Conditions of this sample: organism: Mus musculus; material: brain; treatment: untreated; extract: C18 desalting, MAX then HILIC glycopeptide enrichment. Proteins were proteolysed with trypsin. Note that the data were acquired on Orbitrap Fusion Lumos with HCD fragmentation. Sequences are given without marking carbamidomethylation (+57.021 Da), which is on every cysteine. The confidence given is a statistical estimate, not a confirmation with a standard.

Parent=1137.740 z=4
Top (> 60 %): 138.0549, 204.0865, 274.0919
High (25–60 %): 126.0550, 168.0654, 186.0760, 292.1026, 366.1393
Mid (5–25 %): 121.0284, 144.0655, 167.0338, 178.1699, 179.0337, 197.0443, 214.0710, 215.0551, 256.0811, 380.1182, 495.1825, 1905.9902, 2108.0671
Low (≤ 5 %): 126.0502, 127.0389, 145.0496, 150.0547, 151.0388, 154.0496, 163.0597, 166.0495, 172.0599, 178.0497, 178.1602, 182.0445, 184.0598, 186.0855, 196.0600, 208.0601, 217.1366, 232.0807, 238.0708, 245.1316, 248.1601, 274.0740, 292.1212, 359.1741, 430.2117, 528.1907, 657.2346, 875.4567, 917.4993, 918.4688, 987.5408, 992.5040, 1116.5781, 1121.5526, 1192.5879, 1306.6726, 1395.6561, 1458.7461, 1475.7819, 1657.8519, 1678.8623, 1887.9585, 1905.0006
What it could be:
#1 LMNAPLYLAEWQNITK carrying about 2642 Da of N-glycan of unsettled composition, taking the precursor as the M+1 isotope peak	strong
Precursor neutral mass: 4546.931 Da
Peak identities: y2 248.1601, y7 918.4688, y12 1475.7819, b2 245.1316, b3 359.1741, b4 430.2117, b9 987.5408, b10 1116.5781, b14 1657.8519, a2 217.1366, oxonium HexNAc fragment 138.0549, oxonium HexNAc fragment 144.0655, oxonium HexNAc-2H2O 168.0654, oxonium HexNAc-H2O 186.0760, oxonium HexNAc 204.0865, oxonium NeuAc-H2O 274.0919, oxonium NeuAc 292.1026, oxonium HexHexNAc 366.1393, oxonium Hex2HexNAc 528.1907, oxonium HexHexNAcNeuAc 657.2346, Y0 1905.0006, Y1 2108.0671, internal NA 186.0855, Y0 isotope 1905.9902